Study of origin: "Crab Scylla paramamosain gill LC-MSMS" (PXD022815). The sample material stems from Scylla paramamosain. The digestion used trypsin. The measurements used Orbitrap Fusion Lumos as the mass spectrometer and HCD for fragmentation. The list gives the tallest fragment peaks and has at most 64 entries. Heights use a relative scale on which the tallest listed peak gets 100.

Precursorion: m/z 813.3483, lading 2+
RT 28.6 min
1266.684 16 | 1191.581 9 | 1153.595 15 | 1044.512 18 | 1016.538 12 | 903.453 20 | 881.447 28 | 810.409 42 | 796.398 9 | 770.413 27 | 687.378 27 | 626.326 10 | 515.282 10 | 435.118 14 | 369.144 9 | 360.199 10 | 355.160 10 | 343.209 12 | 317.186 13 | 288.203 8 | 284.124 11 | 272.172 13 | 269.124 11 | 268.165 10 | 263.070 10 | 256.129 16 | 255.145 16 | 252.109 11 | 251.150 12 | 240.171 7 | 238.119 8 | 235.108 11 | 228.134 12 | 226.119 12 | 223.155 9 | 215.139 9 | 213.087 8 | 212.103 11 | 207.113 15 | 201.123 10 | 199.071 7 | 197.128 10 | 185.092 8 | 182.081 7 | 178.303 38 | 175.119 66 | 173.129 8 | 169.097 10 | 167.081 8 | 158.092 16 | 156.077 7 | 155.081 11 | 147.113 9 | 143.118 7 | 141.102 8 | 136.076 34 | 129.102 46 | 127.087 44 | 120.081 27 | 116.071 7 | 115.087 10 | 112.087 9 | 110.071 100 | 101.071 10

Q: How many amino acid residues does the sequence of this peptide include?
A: Residues: 15.

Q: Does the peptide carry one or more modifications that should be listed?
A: Yes, it has oxidation on M1.

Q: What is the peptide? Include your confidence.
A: M(ox)DGDFYAPSPGEAPR, very high

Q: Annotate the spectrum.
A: 175.119 = y1 | 272.172 = y2 | 343.209 = y3 | 626.326 = y6 | 810.409 = y8 | 881.447 = y9 | 1044.512 = y10 | 1191.581 = y11 | 263.070 = b2 | 435.118 = b4 | 158.092 = y1-NH3 | 255.145 = y2-NH3 | 199.071 = b2-CH4SO | 238.119 = internal APS-H2O | 256.129 = internal APS | 284.124 = internal PGE | 355.160 = internal PGEA | 112.087 = R-NH3 immonium | 120.081 = F immonium | 136.076 = Y immonium

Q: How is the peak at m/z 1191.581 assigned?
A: m/z 1191.581 represents y11, namely the last 11 residues (FYAPSPGEAPR), charge 1+.

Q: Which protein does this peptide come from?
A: Titin-like (O3P69_009309, A0AAW0TA07), residues 1959 to 1973.

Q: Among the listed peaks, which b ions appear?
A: b2 and b4.